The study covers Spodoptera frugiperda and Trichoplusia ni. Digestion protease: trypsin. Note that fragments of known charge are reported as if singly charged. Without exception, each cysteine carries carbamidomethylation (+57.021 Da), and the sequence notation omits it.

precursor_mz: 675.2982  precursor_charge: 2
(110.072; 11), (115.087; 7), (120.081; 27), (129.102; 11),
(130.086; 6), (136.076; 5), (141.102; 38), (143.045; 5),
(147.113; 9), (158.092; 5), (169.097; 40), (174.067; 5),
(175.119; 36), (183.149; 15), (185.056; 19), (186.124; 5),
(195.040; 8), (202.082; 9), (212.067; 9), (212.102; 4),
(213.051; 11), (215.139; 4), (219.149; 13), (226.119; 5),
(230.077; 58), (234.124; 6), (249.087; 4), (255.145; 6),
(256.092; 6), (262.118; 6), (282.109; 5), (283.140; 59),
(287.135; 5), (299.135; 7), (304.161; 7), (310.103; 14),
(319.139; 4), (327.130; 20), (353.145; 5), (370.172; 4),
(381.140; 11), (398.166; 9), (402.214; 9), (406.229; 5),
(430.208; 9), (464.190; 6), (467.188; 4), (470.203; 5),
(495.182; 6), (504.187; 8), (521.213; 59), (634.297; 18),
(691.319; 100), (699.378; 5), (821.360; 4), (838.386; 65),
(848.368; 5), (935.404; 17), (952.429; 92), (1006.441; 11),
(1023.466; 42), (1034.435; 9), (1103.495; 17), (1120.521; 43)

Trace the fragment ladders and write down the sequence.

A precursor at m/z 675.2982 with charge 2+ means a neutral mass of 1348.582 Da.

y ladder from the C-terminus, baseline water + proton = 19.018:
y1 175.119: +156.101 = R
y2 304.161: +129.042 = E
y3 464.190: +160.029 = C(+57.02)
y4 521.213: +57.023 = G
y5 634.297: +113.084 = L/I
y6 691.319: +57.022 = G
y7 838.386: +147.067 = F
y8 952.429: +114.043 = N
y9 1023.466: +71.037 = A
y10 1120.521: +97.055 = P
Delta (MH+ - last y): 229.07 = a gap that could be D + N

b ions, from the N-terminus, starting at a proton (1.007):
b2 230.077: +229.070 = a gap that could be D + N
b3 327.130: +97.053 = P
b4 398.166: +71.036 = A

From these steps alone: [229.070 Da]PANFGLGCER. Mass does not tell L from I, so L stands for either.

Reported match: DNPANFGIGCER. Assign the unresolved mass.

DN accounts for the 229.070 gap (calc. 229.070).
The whole peptide comes to 1348.583 Da, against 1348.582 measured.

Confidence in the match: near certain
Peak identities: y1 (175.119), y2 (304.161), y3 (464.190), y4 (521.213), y5 (634.297), y6 (691.319), y7 (838.386), y8 (952.429), y9 (1023.466), y10 (1120.521), b2 (230.077), b3 (327.130), b4 (398.166), y1-NH3 (158.092), y2-NH3 (287.135), y4-NH3 (504.187), y7-NH3 (821.360), y8-NH3 (935.404), y9-NH3 (1006.441), y10-NH3 (1103.495), b2-H2O (212.067), b2-NH3 (213.051), b3-NH3 (310.103), b4-NH3 (381.140), b5-NH3 (495.182), a2 (202.082), a3 (299.135), a4 (370.172), PA-CO internal (141.102), PA internal (169.097), NP internal (212.102), NF-CO internal (234.124), NF internal (262.118), NPA internal (283.140), NFG internal (319.139), PANF internal (430.208), imm F (120.081)